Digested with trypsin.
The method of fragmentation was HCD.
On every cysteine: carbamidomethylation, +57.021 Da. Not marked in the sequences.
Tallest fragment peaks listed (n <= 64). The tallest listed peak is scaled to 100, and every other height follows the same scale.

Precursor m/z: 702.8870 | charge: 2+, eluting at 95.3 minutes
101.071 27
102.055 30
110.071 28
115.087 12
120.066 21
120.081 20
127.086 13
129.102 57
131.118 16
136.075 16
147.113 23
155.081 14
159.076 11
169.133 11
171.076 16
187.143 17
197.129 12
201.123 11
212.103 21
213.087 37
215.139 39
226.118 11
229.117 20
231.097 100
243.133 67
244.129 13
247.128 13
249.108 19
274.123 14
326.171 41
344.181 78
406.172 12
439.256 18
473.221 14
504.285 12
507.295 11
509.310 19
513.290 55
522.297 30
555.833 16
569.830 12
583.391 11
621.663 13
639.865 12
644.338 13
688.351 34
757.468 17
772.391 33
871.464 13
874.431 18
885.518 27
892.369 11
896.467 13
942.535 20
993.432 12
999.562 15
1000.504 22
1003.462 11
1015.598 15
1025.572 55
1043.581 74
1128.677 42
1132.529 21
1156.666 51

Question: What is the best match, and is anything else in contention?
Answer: LLRLSSSQGTIET - 99%

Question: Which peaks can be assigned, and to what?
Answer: 231.097 is y2-H2O, 344.181 is y3-H2O, 1043.581 is b10, 513.290 is b10-H2O(2+), 1025.572 is b10-H2O, 1156.666 is b11, 1128.677 is a11, 102.055 is y1-H2O, 522.297 is b10(2+), 885.518 is b8, 101.071 is immonium Q, 120.066 is y1, 942.535 is b9, 249.108 is y2, 569.830 is b11-H2O(2+), 583.391 is b5

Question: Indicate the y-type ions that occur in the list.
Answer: y1 and y2.

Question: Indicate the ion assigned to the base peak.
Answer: The signal at m/z 231.097 corresponds to y2-H2O, namely the last 2 residues (ET), charge 1+ after loss of water.